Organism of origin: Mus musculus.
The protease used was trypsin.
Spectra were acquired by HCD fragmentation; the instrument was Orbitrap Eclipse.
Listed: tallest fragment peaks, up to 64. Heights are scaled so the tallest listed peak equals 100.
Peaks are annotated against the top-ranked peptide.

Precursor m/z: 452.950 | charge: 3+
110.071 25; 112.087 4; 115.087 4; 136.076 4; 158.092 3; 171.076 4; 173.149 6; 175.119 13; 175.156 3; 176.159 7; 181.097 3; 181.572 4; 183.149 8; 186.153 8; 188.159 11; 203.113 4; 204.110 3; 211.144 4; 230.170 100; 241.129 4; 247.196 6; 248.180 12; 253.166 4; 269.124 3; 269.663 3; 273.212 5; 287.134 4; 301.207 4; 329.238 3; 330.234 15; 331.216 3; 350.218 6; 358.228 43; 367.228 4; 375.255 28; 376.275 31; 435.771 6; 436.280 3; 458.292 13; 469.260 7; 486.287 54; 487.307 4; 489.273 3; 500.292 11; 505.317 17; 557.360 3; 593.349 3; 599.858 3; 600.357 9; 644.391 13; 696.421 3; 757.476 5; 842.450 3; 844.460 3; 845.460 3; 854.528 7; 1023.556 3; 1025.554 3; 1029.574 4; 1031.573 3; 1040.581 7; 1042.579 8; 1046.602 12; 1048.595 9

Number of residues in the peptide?
The peptide has 7 residues.

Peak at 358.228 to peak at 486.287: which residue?
The residue mass of glutamine (Q) is 128.059, which matches the gap of 128.059.

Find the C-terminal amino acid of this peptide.
K, that is, lysine.

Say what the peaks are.
112.087 Imm-R-NH3 | 230.170 intact tag | 253.166 y2 2+ | 330.234 a1 | 331.216 y3 2+ | 358.228 b1 | 376.275 y1 | 436.280 y5 2+ | 458.292 a2 | 469.260 b2-NH3 | 486.287 b2 | 487.307 y2-H2O | 505.317 y2 | 644.391 y3-NH3 | 696.421 b4 | 757.476 y4-NH3 | 854.528 y5-NH3

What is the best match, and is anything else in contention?
[TMT6plex]-QQPLREK[TMT6plex] (0.98)